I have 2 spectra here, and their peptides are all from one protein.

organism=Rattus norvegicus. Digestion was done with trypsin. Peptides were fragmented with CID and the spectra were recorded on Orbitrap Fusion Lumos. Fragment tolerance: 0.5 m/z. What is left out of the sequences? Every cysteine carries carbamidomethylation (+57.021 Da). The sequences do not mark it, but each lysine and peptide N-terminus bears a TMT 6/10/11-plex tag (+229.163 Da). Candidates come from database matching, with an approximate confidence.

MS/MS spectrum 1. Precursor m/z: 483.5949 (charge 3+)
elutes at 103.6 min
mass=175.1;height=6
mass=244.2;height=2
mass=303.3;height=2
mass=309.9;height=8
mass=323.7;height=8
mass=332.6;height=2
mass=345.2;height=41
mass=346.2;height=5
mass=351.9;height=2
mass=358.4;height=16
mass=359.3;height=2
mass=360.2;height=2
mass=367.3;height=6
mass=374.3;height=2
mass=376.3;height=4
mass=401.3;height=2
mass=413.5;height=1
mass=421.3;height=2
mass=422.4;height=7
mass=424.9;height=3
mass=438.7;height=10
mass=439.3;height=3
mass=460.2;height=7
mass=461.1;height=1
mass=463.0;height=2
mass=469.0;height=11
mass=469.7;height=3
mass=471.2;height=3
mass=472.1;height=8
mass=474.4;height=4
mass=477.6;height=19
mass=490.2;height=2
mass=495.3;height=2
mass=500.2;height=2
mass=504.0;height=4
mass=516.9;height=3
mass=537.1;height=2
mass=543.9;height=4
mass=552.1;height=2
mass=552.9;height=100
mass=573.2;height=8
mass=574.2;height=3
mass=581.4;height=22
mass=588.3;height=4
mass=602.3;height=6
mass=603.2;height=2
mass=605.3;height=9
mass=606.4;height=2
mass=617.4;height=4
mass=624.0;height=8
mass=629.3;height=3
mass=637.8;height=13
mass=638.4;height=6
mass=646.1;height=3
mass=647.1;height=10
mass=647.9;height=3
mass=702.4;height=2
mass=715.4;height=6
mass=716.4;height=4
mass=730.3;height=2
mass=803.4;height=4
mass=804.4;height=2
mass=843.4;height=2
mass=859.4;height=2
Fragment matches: 175.1 (y(1) +R), 345.2 (y(3) +GL), 460.2 (y(4) +D), 702.4 (y(6) +EL), 803.4 (y(7) +T), 323.7 (b(3)++ +RME), 438.7 (b(5)++ +TE), 495.3 (b(6)++ +L), 552.9 (b(7)++ +D), 581.4 (b(8)++ +G), 637.8 (b(9)++ +L), 859.4 (b(5)-NH3), 358.4 (a(1)), 573.2 (y(5) or b(8)-NH3++), 477.6 (prec-H2O+++), 461.1 (y(4) iso1), 804.4 (y(7) iso1)
Candidates, best first:
- RMETELDGLR, probability 99%

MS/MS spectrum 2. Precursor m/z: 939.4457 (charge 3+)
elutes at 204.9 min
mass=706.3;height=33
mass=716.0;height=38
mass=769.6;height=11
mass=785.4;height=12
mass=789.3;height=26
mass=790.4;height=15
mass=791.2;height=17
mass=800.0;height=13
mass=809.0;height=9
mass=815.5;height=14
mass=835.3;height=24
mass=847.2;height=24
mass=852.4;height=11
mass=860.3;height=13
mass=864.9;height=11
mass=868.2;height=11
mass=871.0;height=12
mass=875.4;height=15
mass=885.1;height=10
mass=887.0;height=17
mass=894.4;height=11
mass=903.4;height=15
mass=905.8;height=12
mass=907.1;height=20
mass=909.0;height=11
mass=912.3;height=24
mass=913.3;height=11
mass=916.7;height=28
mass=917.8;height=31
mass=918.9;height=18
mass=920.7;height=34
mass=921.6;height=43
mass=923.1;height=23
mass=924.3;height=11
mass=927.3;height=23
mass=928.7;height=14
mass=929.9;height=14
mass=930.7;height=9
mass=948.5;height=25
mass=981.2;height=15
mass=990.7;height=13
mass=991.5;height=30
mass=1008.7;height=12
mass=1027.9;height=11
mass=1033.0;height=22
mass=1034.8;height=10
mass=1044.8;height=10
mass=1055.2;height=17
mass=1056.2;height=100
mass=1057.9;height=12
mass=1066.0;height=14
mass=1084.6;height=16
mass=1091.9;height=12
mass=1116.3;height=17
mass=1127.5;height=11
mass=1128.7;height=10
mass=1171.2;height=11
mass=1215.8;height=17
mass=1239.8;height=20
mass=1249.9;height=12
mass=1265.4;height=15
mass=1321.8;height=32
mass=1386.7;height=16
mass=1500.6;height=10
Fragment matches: 706.3 (y(6)), 835.3 (y(7) +E), 948.5 (y(8) +L), 1386.7 (y(11) +FYQ), 716.0 (b(10)++), 789.3 (b(11)++ +F), 871.0 (b(12)++ +Y), 991.5 (b(14)++ +QL), 1056.2 (b(15)++ +E), 1084.6 (b(16)++ +G), 1215.8 (b(18)++ +DM(+15.99)), 1321.8 (b(20)++ +VL)
Candidates, best first:
- DYHIEEGEEVFYQLEGDM(+15.99)VLR, probability 99%

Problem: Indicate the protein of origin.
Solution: 3-hydroxyanthranilate 3,4-dioxygenase (Haao, P46953).

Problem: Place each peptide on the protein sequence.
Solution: DYHIEEGEEVFYQLEGDMVLR (45-65), RMETELDGLR (108-117).

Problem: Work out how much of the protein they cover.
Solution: Coverage 11% (31/286 residues).